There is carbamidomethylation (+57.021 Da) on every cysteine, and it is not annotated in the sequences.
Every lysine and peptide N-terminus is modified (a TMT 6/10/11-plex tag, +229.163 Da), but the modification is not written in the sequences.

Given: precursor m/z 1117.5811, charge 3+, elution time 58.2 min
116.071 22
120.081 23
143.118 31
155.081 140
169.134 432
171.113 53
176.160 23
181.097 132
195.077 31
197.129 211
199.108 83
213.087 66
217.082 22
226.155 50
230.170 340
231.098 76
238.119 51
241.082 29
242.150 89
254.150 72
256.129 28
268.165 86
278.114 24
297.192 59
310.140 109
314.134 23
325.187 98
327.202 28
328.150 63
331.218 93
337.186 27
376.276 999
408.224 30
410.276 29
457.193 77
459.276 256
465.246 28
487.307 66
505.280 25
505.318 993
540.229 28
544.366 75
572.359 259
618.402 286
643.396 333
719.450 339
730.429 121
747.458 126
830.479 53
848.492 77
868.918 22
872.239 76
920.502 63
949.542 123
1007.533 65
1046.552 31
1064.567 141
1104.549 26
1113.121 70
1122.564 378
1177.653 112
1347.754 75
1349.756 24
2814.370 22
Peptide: TQLASW[+3.9949]SDPTEETGPVAGILDTETLEK
Match probability: 0.90
Competing matches: n/a
Mods: oxidation to kynurenine on W6 | Monoisotopic mass: 3349.7183 Da | Precursor mass error: +1.0 ppm | Matched intensity: 90% | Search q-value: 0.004 | Organism: Mus musculus | Observed mass: 3349.721 Da
Ions assigned: 376.276 y1+ +K, 505.318 y2+ +E, 618.402 y3+ +L, 719.450 y4+ +T, 848.492 y5+ +E, 949.542 y6+ +T, 1064.567 y7+ +D, 1177.653 y8+ +L, 1347.754 y10+ +GI, 331.218 b1+ +T, 459.276 b2+ +Q, 572.359 b3+ +L, 643.396 b4+ +A, 730.429 b5+ +S, 920.502 b6+ +W[+3.9949], 1007.533 b7+ +S, 1122.564 b8+ +D, 487.307 y2-H2O+, 830.479 y5-H2O+, 1046.552 y7-H2O+, 1104.549 b8-H2O+, 544.366 a3+, 143.118 int. VA-CO, 155.081 int. GP, 169.134 int. PV-CO, 171.113 int. VA, 181.097 int. PT-H2O, 197.129 int. PV, 199.108 int. PT, 213.087 int. DP, 217.082 int. DT, 231.098 int. TE, 238.119 int. TGP-H2O, 242.150 int. QL, 254.150 int. GPV, 256.129 int. TGP, 268.165 int. PVA, 278.114 int. SW[+3.9949], 310.140 int. PTE-H2O, 314.134 int. DPT, 325.187 int. GPVA, 328.150 int. PTE, 457.193 int. PTEE, 230.170 intact tag

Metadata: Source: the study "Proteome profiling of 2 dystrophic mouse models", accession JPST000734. Taxonomy: Mus musculus. Recorded for this sample: strain: C57BL/6 background; material: tibialis anterior muscle; health: mixed: healthy and Duchenne muscular dystrophy models; multiplexed genotypes: wild type, mdx, mdx52 (3 mice each); fraction: IEF fraction 05. The digest was prepared with trypsin. Instrument and fragmentation method: Q Exactive, HCD.